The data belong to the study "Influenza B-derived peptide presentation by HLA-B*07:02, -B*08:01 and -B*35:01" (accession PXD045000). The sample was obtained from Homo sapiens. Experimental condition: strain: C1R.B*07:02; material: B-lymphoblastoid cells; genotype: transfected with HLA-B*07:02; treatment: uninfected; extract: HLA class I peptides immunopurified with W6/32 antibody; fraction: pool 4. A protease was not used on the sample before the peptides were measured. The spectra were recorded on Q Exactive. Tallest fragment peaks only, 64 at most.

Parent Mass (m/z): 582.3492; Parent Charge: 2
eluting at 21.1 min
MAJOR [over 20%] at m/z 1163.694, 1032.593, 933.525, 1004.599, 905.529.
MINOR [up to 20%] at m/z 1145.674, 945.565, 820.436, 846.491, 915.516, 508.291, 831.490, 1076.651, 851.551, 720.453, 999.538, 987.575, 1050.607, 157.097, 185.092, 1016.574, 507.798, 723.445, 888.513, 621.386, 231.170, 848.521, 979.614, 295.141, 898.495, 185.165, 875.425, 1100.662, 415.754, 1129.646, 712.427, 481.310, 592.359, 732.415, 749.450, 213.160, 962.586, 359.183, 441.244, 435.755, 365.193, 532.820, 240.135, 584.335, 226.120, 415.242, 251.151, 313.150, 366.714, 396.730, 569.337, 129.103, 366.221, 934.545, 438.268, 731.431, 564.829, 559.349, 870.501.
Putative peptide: SPQKKNHLVL
Assignment confidence: firm
Chemical formula: C52H90N16O14; Precursor error: +1.4 ppm; Bond coverage: 9 of 9; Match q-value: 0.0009; Protein: Protein mono-ADP-ribosyltransferase PARP14 (PARP14, Q460N5); Location: 1411-1420; Organism: Homo sapiens; Residues the ladder does not order: none
Annotation: a(2) = 157.097; b(2) = 185.092; y(2)-H2O = 213.160; int(PQ) = 226.120; y(2) = 231.170; int(HL) = 251.151; b(3)-H2O = 295.141; b(3) = 313.150; int(NHL) = 365.193; b(4) = 441.244; y(4) = 481.310; b(9)-H2O 2+ = 507.798; b(9)-NH3 2+ = 508.291; b(5) = 569.337; y(6) = 723.445; b(7) = 820.436; y(7) = 851.551; a(8) = 905.529; b(8)-H2O = 915.516; b(8) = 933.525; y(8)-NH3 = 962.586; y(8) = 979.614; a(9) = 1004.599; b(9) = 1032.593; y(9) = 1076.651; precursor = 1163.694